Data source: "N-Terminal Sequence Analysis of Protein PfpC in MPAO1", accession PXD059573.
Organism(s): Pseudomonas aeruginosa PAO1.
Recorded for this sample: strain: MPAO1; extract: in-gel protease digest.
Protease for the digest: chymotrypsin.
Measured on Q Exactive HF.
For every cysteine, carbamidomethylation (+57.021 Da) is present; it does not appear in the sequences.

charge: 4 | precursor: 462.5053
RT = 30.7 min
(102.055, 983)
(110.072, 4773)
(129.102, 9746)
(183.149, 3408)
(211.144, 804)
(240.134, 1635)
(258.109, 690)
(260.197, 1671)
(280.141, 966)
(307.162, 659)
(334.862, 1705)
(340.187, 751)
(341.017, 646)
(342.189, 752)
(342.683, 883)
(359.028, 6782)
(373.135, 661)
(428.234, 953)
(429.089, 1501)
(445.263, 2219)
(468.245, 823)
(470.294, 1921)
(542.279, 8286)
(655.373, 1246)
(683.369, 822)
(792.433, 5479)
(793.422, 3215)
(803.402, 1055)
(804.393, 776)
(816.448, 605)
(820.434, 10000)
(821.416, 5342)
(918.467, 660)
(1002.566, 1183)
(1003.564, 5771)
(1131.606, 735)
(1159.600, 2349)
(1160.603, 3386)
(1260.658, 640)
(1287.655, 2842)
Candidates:
1) RRN(+0.98)NAAHPIEQIGEKL	toss-up
2) RRNN(+0.98)AAHPIEQIGEKL	long shot
3) RRNNAAHPIEQIGEKL with an M+1 precursor	long shot
Deamidation and a 13C precursor both add about 1 Da.
Protein: Ketol-acid reductoisomerase (NADP(+)) (ilvC, Q9HVA2) | Organism: Pseudomonas aeruginosa
Peaks accounted for for the first candidate:
m/z 102.055: imm. E
m/z 110.072: imm. H
m/z 260.197: y2
m/z 280.141: internal AAH
m/z 307.162: b5++
m/z 340.187: internal PIE
m/z 342.683: b6++
m/z 428.234: b3
m/z 468.245: internal PIEQ
m/z 542.279: b4
m/z 793.422: a7
m/z 803.402: b7-H2O
m/z 804.393: b7-NH3
m/z 816.448: y7
m/z 821.416: b7
m/z 918.467: b8
m/z 1160.603: b10